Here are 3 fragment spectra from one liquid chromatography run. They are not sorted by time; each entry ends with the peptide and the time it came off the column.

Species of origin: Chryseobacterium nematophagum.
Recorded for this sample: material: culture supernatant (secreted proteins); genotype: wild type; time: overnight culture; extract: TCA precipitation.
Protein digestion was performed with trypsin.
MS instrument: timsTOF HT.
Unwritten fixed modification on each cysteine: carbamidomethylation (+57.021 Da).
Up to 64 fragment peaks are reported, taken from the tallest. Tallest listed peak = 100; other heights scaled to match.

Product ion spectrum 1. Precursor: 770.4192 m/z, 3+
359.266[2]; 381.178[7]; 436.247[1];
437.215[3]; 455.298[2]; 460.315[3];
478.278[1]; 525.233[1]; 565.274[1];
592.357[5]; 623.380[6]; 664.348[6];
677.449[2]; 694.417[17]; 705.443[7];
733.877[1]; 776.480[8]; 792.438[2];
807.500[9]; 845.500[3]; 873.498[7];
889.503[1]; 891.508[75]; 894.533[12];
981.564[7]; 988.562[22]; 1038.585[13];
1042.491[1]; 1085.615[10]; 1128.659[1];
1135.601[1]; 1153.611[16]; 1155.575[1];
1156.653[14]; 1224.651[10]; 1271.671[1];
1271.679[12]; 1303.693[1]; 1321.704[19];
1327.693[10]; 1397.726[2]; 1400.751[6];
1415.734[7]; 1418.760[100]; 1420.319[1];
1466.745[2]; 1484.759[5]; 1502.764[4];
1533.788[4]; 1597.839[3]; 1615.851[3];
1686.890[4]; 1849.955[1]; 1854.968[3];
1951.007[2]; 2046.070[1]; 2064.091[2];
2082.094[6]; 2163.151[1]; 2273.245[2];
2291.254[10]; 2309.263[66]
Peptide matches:
  VKVQHIAN[+0.9840]PPADGSSIAYTLVK: very high, 99%
Interpreted peaks:
- y(3), 359.266
- y(4), 460.315
- y(5), 623.380
- y(6), 694.417
- y(7), 807.500
- y(8), 894.533
- y(9), 981.564
- y(10), 1038.585
- y(11), 1153.611
- y(12), 1224.651
- y(13), 1321.704
- y(14), 1418.760
- y(15), 1533.788
- y(18), 1854.968
- y(20), 2082.094
- b(4), 455.298
- b(5), 592.357
- b(6), 705.443
- b(7), 776.480
- b(8), 891.508
- b(9), 988.562
- b(10), 1085.615
- b(11), 1156.653
- b(12), 1271.671
- b(14), 1415.734
- b(15), 1502.764
- b(16), 1615.851
- b(17), 1686.890
- b(18), 1849.955
- b(19), 1951.007
- b(20), 2064.091
- b(21), 2163.151
- y(11)-H2O, 1135.601
- y(13)-H2O, 1303.693
- y(14)-H2O, 1400.751
- b(8)-H2O, 873.498
- b(14)-H2O, 1397.726
- b(15)-H2O, 1484.759
- b(16)-H2O, 1597.839
- b(20)-H2O, 2046.070
- a(6), 677.449
- a(11), 1128.659
- parent, 2309.263
- int. AN[+0.9840]PP, 381.178
- int. HIAN[+0.9840], 437.215
- int. VQHI, 478.278
- int. PPADGS, 525.233
Recorded at 38.2 min

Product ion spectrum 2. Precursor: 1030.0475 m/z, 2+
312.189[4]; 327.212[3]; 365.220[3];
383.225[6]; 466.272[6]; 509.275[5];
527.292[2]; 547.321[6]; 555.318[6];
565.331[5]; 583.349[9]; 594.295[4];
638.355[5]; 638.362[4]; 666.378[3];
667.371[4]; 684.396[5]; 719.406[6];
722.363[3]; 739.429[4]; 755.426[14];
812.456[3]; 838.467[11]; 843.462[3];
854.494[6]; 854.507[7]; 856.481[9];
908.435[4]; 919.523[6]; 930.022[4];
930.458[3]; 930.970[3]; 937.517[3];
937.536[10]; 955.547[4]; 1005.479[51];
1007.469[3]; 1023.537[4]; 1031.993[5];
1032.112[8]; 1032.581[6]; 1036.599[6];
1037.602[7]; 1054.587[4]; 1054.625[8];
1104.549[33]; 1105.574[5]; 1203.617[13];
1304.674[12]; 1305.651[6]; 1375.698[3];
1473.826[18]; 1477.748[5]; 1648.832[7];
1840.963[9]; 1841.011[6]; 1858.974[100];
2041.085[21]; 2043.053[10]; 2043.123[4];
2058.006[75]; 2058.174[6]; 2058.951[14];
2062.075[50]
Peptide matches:
  TVPLTATATVVPGQ[+0.9840]QYHFK: high, 90%
  TVPLTATATVVPGQQ[+0.9840]YHFK: very low, 5%
These differ only in where the modification sits.
Interpreted peaks (first sequence):
- y(4), 594.295
- y(5), 722.363
- y(7), 908.435
- y(8), 1005.479
- y(9), 1104.549
- y(10), 1203.617
- y(11), 1304.674
- y(12), 1375.698
- y(15), 1648.832
- y(17), 1858.974
- b(6), 583.349
- b(7), 684.396
- b(8), 755.426
- b(9), 856.481
- b(10), 955.547
- b(11), 1054.625
- y(17)-H2O, 1840.963
- b(6)-H2O, 565.331
- b(7)-H2O, 666.378
- b(9)-H2O, 838.467
- b(10)-H2O, 937.536
- b(11)-H2O, 1036.599
- int. PLTATA, 555.318
- b(11)-H2O isotope, 1037.602
Recorded at 41.1 min

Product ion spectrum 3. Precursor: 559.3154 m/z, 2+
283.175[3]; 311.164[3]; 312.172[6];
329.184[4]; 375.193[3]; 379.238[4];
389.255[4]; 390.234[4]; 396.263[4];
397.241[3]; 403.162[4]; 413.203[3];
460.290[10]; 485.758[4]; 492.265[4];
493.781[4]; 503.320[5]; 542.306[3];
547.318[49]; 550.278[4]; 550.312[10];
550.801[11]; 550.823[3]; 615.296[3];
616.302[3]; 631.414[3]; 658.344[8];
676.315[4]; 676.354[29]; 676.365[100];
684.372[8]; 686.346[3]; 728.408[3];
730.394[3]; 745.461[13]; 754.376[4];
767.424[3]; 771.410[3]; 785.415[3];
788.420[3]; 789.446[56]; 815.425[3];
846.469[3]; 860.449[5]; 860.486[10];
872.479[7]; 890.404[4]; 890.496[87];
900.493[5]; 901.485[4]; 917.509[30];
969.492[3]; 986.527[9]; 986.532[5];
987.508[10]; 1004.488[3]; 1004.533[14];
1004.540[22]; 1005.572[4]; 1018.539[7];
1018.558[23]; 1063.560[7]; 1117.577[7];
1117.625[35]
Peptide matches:
  INTLESATLR: very high, 99%
Interpreted peaks:
- y(3), 389.255
- y(4), 460.290
- y(5), 547.318
- y(6), 676.365
- y(7), 789.446
- y(8), 890.496
- y(9), 1004.540
- b(3), 329.184
- b(6), 658.344
- y(8)-H2O, 872.479
- y(9)-H2O, 986.527
- y(9)-NH3, 987.508
- parent-H2O^2, 550.312
- parent-NH3^2, 550.801
- parent, 1117.625
Recorded at 33.0 min